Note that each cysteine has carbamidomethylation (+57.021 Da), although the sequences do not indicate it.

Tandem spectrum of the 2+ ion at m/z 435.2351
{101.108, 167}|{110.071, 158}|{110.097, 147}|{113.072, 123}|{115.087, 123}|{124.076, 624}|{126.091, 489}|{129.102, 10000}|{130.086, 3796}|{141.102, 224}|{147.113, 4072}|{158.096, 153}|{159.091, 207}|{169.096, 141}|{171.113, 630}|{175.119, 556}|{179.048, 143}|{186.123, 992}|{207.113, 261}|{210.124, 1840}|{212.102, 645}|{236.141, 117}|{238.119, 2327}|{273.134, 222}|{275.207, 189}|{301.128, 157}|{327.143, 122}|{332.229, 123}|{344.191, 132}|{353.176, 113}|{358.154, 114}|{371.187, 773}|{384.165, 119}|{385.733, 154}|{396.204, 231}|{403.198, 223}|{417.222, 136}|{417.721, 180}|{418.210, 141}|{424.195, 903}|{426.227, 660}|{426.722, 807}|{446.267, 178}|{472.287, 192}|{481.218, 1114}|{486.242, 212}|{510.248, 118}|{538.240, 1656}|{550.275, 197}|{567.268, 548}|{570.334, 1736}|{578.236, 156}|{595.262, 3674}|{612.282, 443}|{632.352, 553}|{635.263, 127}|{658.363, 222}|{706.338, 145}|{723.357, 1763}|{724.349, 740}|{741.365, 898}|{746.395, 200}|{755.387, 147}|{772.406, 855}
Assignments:
| m/z | ion |
|---|---|
| 147.113 | y1 |
| 275.207 | y2 |
| 332.229 | y3 |
| 446.267 | y5 |
| 632.352 | y6 |
| 746.395 | y7 |
| 124.076 | b1 |
| 238.119 | b2 |
| 424.195 | b3 |
| 481.218 | b4 |
| 538.240 | b5 |
| 595.262 | b6 |
| 723.357 | b7 |
| 129.102 | y1-H2O |
| 130.086 | y1-NH3 |
| 578.236 | b6-NH3 |
| 353.176 | b7-H2O++ |
| 210.124 | a2 |
| 396.204 | a3 |
| 510.248 | a5 |
| 567.268 | a6 |
| 426.227 | p-H2O++ |
| 426.722 | p-NH3++ |
| 186.123 | int(GK) |
| 273.134 | int(NW-CO) |
| 301.128 | int(NW) |
| 101.108 | Imm-K |
| 159.091 | Imm-W |
Candidate sequences:
1. [+26.0157]-PNWGGGKK - 90%
Theoretical neutral mass: 868.4555 Da | Precursor error: +0.1 ppm | Intensity explained: 76% | Bonds covered: 7 of 7 | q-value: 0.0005 | From protein: Cysteine and glycine-rich protein 1 (CSRP1, P21291) | Residues the ladder does not order: none

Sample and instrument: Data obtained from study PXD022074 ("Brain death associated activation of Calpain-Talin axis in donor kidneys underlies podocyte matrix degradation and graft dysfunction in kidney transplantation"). Taxonomy: Homo sapiens. Conditions of this sample: run type: fraction series; material: kidney cortex biopsy, pooled; fraction: gel slice 20. Proteins were digested with trypsin. Instrument used: Q Exactive HF.